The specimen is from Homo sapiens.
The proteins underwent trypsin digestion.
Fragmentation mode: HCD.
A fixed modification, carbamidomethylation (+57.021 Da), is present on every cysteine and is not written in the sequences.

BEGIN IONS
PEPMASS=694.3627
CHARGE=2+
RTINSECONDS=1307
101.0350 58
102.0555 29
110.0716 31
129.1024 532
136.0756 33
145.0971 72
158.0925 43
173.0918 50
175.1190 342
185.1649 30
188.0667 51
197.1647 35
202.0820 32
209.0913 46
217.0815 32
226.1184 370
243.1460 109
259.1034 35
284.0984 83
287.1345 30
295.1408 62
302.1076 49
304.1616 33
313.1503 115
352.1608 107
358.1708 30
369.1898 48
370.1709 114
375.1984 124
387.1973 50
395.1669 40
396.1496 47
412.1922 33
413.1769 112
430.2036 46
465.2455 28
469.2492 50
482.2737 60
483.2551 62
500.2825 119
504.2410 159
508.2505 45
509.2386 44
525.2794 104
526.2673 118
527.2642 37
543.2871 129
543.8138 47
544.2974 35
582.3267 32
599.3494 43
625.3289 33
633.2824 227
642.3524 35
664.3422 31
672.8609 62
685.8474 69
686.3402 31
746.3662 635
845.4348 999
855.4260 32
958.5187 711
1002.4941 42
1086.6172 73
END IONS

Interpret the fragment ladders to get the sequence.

Precursor (2+) at m/z 694.3627: neutral mass 1386.711 Da.

y series, C-terminal end first, starting from the mass of water plus a proton (19.018):
y1 175.1190: +156.1012 = R
y2 304.1616: +129.0426 = E
y3 375.1984: +71.0368 = A
y4 504.2410: +129.0426 = E
y5 633.2824: +129.0414 = E
y6 746.3662: +113.0838 = L/I
y7 845.4348: +99.0686 = V
y8 958.5187: +113.0839 = L/I
y9 1086.6172: +128.0985 = K
Gap from the last y ion to MH+: 301.10 = a gap that may be D + W (this step gives no order)

b ions read from the N-terminal end; the starting point is a proton (1.007):
b1 101.0350: +100.0277 = G with the terminal +43.01
b2 188.0667: +87.0317 = S
b3 302.1076: +114.0409 = N
b4 430.2036: +128.0960 = K
b5 543.2871: +113.0835 = L/I
b6 642.3524: +99.0653 = V

The peptide (+43.01)-GSNKLVIEEAER is the match, with a theoretical mass of 1386.710 Da. Telling L from I takes more than these masses.

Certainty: 99%
Fragment annotation:
101.0350	b1
102.0555	immonium E
158.0925	y1-NH3
175.1190	y1
188.0667	b2
202.0820	internal SN
243.1460	internal NK
284.0984	b3-H2O
287.1345	y2-NH3
302.1076	b3
304.1616	y2
358.1708	y3-NH3
375.1984	y3
412.1922	b4-H2O
413.1769	b4-NH3
430.2036	b4
504.2410	y4
525.2794	b5-H2O
543.2871	b5
543.8138	y9²⁺
625.3289	b6-NH3
633.2824	y5
642.3524	b6
685.8474	parent-NH3²⁺
746.3662	y6
845.4348	y7
958.5187	y8
1086.6172	y9